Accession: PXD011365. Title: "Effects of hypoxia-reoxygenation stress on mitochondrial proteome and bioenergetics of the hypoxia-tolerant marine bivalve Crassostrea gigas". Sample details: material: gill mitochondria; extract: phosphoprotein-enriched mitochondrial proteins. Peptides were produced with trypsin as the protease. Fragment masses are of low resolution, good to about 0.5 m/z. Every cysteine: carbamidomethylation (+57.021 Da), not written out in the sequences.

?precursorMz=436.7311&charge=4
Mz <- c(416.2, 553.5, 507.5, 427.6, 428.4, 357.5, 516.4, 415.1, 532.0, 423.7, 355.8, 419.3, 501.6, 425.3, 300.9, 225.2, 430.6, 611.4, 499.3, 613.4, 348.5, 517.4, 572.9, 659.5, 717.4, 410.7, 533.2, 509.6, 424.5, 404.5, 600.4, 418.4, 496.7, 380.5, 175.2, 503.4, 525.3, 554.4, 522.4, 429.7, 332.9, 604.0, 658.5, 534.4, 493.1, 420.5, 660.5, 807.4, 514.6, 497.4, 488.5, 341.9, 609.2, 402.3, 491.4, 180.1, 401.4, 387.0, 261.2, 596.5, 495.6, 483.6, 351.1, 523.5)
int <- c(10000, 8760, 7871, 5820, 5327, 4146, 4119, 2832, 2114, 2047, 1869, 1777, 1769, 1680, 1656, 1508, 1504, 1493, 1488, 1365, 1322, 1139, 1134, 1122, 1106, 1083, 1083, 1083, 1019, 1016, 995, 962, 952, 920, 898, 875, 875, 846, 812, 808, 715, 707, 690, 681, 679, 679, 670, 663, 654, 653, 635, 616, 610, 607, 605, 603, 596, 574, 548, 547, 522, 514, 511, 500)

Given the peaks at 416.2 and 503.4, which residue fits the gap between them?
The peaks are 87.2 apart, matching serine (S) with residue mass 87.0.

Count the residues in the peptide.
It contains 15 residues.

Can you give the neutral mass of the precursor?
It comes to 1742.895 Da, via (m/z − 1.00728) × 4.

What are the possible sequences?
SHAEKESFDLPSLKR (confidence 0.99)

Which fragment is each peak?
175.2 y1 +R
416.2 y3 +LK
503.4 y4 +S
600.4 y5 +P
357.5 y6(2+) +L
415.1 y7(2+) +D
488.5 y8(2+) +F
532.0 y9(2+) +S
596.5 y10(2+) +E
225.2 b2 +SH
425.3 b4 +AE
553.5 b5 +K
341.9 b6(2+) +E
516.4 b9(2+) +SFD
572.9 b10(2+) +L
507.5 y13(3+) or b9-H2O(2+)
554.4 b5 isotope